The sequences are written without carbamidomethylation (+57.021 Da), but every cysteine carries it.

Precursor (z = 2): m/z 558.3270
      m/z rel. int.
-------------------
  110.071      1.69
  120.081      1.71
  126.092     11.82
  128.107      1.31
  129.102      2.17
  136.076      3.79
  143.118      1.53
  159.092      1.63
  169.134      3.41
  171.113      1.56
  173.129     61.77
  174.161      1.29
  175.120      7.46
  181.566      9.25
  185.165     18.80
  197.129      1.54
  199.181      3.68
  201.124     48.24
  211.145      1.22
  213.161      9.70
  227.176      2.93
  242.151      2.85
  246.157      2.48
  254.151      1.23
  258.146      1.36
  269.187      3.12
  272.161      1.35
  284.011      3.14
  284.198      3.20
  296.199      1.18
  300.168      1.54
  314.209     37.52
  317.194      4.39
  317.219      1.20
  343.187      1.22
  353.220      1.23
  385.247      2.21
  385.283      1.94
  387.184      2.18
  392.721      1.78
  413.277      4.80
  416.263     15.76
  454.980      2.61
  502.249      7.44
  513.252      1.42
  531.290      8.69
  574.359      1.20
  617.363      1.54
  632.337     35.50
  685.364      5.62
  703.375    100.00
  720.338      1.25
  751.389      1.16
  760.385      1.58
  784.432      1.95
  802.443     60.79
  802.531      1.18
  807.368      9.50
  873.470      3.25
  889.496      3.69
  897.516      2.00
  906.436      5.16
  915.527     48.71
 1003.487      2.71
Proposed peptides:
* SILVATDVAAR - 99%
Modified residues: none; Formula: C48H86N14O16; Precursor error: +4.3 ppm; Intensity explained: 84%; Protein: ATP-dependent rRNA helicase RRP3 (RRP3, P38712); Protein's organism: Saccharomyces cerevisiae
Fragment annotation: 175.120 [y1] | 246.157 [y2] | 317.194 [y3] | 416.263 [y4] | 531.290 [y5] | 632.337 [y6] | 703.375 [y7] | 802.443 [y8] | 915.527 [y9] | 201.124 [b2] | 314.209 [b3] | 413.277 [b4] | 300.168 [y3-NH3] | 685.364 [y7-H2O] | 343.187 [y7-H2O^2+] | 784.432 [y8-H2O] | 392.721 [y8-H2O^2+] | 897.516 [y9-H2O] | 296.199 [b3-H2O] | 173.129 [a2] | 385.283 [a4] | 143.118 [internal-VA-CO] | 171.113 [internal-VA] | 185.165 [internal-LV-CO] | 199.181 [internal-IL-CO] | 213.161 [internal-LV] | 227.176 [internal-IL] | 242.151 [internal-VAA] | 254.151 [internal-VAT-H2O] | 272.161 [internal-VAT] | 284.198 [internal-LVA] | 385.247 [internal-LVAT]

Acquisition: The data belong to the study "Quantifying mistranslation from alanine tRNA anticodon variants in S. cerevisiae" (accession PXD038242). The specimen is from Saccharomyces cerevisiae. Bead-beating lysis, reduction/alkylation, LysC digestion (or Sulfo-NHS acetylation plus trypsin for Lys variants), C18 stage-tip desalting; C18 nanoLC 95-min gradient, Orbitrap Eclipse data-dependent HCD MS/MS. Experimental condition: material: cells; medium: medium lacking leucine and uracil. Protease used: trypsin. The spectra come from Orbitrap Eclipse, and fragmentation was by HCD.